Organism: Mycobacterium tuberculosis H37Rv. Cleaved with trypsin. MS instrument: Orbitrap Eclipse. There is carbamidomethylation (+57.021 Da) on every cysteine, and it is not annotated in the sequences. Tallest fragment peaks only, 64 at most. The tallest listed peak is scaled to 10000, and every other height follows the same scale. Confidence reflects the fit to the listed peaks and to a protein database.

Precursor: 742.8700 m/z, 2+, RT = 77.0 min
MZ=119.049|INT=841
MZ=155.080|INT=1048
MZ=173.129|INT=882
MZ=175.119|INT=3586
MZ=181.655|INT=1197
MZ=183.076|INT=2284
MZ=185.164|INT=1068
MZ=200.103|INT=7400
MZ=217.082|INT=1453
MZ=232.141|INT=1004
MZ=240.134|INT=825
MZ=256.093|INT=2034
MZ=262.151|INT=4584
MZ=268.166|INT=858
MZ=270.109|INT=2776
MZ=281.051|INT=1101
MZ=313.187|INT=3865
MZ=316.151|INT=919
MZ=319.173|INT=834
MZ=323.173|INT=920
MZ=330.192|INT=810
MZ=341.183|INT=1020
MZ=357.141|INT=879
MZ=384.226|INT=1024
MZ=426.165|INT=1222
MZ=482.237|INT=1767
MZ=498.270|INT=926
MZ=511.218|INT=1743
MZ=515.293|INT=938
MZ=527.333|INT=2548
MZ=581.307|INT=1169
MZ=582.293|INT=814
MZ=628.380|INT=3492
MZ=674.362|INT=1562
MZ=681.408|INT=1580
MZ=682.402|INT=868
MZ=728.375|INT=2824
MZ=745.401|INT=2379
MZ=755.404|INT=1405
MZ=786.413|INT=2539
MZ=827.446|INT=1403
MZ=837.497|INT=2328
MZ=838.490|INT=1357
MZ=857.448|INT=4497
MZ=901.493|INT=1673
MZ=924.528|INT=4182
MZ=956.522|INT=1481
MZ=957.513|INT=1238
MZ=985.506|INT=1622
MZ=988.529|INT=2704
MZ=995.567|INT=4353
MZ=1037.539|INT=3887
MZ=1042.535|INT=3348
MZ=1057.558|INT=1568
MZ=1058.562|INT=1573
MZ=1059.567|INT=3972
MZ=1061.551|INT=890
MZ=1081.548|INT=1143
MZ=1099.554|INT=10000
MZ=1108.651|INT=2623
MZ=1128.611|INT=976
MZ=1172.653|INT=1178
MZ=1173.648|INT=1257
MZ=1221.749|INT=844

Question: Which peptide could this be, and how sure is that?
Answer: PGDSATVAGPLAADSR [high, 99%]

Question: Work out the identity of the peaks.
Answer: 175.119 is y_1, 262.151 is y_2, 786.413 is y_8, 857.448 is y_9, 956.522 is y_10, 1057.558 is y_11, 1128.611 is y_12, 155.080 is b_2, 270.109 is b_3, 357.141 is b_4, 1037.539 is b_12, 511.218 is b_6-H2O, 268.166 is internal-GPL, 1058.562 is y_11 13C

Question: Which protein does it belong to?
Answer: Serine/threonine-protein kinase PknD (pknD, P9WI79), residues 329 to 344.

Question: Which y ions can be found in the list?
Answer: y1, y2, y8, y9, y10, y11 and y12.